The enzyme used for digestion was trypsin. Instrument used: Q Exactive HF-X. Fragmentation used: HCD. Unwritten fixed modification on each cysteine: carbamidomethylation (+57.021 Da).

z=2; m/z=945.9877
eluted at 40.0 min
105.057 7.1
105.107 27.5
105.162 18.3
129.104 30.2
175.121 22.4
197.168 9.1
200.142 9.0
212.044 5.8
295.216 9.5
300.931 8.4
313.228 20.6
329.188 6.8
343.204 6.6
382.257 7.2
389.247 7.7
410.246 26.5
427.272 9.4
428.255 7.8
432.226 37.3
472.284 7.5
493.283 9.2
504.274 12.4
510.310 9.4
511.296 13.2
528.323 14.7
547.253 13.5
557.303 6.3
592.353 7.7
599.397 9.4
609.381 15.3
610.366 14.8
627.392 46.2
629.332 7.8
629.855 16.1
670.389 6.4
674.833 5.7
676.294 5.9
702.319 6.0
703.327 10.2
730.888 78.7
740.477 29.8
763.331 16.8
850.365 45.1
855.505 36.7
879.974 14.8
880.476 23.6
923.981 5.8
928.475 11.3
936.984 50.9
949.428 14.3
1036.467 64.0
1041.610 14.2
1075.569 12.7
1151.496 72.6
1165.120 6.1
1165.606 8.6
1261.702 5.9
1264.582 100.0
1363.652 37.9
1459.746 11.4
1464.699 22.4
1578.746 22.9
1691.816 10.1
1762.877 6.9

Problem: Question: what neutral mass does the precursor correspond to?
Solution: The neutral mass is 1889.961 Da, from (m/z − 1.00728) × 2.

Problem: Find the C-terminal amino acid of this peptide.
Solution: It is arginine (R).

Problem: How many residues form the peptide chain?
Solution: A total of 17 residues.

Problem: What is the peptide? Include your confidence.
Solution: KALNTVIDSVSSEDQER
How sure: 99%
Other contenders: none found

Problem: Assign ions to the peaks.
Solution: 1264.58 [y11] | 1151.50 [y10] | 1036.47 [y9] | 936.98 [parent-H2O++] | 627.39 [b6] | 850.37 [y7] | 1363.65 [y12] | 432.23 [y3] | 855.51 [b8] | 740.48 [b7] | 410.25 [b4-NH3] | 1578.75 [y14] | 1464.70 [y13] | 175.12 [y1] | 313.23 [b3] | 763.33 [y6] | 609.38 [b6-H2O] | 610.37 [b6-NH3] | 528.32 [b5] | 949.43 [y8] | 1041.61 [b10] | 547.25 [y4] | 511.30 [b5-NH3] | 1459.75 [b14] | 1691.82 [y15] | 295.22 [b3-H2O] | 427.27 [b4] | 599.40 [a6] | 510.31 [b5-H2O] | 200.14 [b2] | 428.26 [b8++] | 1762.88 [y16] | 329.19 [int. LNT] | 676.29 [y5]

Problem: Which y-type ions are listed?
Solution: y1, y3, y4, y5, y6, y7, y8, y9, y10, y11, y12, y13, y14, y15 and y16.